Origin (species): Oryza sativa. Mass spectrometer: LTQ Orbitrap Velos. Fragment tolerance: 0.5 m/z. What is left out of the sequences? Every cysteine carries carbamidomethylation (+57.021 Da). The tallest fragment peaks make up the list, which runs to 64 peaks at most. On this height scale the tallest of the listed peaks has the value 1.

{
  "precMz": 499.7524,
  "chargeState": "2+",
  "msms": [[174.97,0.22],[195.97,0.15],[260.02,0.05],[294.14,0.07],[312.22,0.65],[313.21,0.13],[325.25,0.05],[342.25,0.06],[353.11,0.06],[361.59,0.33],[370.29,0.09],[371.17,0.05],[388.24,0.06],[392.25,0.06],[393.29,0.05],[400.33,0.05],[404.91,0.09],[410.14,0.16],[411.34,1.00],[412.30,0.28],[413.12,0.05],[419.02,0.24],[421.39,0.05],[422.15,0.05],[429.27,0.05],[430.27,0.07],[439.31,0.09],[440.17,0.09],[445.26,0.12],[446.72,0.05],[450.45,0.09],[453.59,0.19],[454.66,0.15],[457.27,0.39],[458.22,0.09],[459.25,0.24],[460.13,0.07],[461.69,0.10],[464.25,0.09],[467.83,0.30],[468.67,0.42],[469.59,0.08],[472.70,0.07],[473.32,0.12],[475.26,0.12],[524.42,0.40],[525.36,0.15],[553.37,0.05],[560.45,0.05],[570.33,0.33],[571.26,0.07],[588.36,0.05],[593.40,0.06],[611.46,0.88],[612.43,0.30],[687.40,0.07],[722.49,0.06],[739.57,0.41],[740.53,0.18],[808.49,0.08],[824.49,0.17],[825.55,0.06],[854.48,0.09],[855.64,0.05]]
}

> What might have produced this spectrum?
MKQLS[Phospho]RR
Probability: 0.95
Runners-up: -

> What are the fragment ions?
y(1)	174.97
y(4)	611.46
y(5)	739.57
b(3)	388.24
b(6)	824.49
y(3)-H3PO4	400.33
y(4)-H2O	593.40
y(5)-NH3	722.49
b(5)-H3PO4	570.33
b(3)-H2O or y(5) 2+	370.29
b(5)-H3PO4 isotope	571.26
y(4) isotope	612.43
y(5) isotope	740.53
b(6) isotope	825.55

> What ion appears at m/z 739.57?
m/z 739.57 is due to y(5), that is, the last 5 residues (QLSRR), charge 1+.

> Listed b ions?
b3 and b6.

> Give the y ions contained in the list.
y1, y4 and y5.